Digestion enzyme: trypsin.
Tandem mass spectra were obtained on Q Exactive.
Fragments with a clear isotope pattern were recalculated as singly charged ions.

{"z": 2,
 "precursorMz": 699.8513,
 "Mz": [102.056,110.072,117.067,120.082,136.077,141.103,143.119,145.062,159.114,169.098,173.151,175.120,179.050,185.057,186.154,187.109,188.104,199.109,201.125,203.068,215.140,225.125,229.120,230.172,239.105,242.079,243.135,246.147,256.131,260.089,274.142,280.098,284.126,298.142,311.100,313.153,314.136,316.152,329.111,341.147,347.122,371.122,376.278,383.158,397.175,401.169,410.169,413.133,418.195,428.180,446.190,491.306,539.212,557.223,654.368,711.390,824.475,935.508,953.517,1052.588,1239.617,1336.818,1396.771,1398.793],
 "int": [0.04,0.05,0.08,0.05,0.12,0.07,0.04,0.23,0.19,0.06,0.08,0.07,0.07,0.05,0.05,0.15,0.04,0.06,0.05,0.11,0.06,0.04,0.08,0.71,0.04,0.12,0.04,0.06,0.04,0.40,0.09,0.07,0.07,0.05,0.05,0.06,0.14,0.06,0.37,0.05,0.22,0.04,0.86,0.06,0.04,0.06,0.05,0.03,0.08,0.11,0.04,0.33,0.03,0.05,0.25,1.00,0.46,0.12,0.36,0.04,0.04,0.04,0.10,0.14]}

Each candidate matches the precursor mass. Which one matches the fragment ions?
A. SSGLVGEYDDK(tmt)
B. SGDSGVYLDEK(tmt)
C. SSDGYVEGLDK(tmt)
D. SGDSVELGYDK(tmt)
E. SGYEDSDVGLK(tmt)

Choice D (SGDSVELGYDK(tmt)).

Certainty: 0.99
Annotation:
376.278  y1
491.306  y2
654.368  y3
711.390  y4
824.475  y5
953.517  y6
1052.588  y7
145.062  b2
260.089  b3
347.122  b4
446.190  b5
935.508  y6-H2O
242.079  b3-H2O
329.111  b4-H2O
428.180  b5-H2O
557.223  b6-H2O
117.067  a2
418.195  a5
159.114  internal SV-CO
169.098  internal SV-H2O
185.057  internal DS-H2O
187.109  internal SV
201.125  internal VE-CO
203.068  internal DS
215.140  internal EL-CO
225.125  internal EL-H2O
229.120  internal VE
243.135  internal EL
298.142  internal SVE-H2O
316.152  internal SVE
102.056  imm. E
136.077  imm. Y
230.172  tag ion